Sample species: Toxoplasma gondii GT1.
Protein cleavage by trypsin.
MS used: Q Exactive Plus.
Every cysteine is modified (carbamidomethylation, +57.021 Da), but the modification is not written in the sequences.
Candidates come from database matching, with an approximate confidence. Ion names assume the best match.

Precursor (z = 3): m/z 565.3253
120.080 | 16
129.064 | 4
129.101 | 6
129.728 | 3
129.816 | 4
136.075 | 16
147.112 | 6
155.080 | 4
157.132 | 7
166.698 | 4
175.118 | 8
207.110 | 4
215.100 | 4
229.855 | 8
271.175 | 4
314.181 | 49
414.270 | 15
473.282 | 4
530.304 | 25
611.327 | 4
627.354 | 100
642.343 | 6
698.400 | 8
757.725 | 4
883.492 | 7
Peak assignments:
m/z 129.064: internal GA
m/z 155.080: internal PG
m/z 175.118: y(1)+
m/z 215.100: b(2)+
m/z 314.181: y(7)++
m/z 473.282: y(5)+
m/z 530.304: y(6)+
m/z 627.354: y(7)+
m/z 642.343: b(6)+
m/z 698.400: y(8)+
m/z 883.492: b(8)+
Plausible peptides: {"VDSLNLLQLAPGGALGR": 0.99}
Molecular formula: C74H128N22O23 | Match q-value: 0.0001 | From protein: Ribosomal protein RPL4 (TGGT1_309120, A0A125YTR1) | Position in protein: 233-249 | Neutral mass: 1692.954 Da | Stretches of unproven order: V1-D2, S3-L6, L7-Q8, G13-G16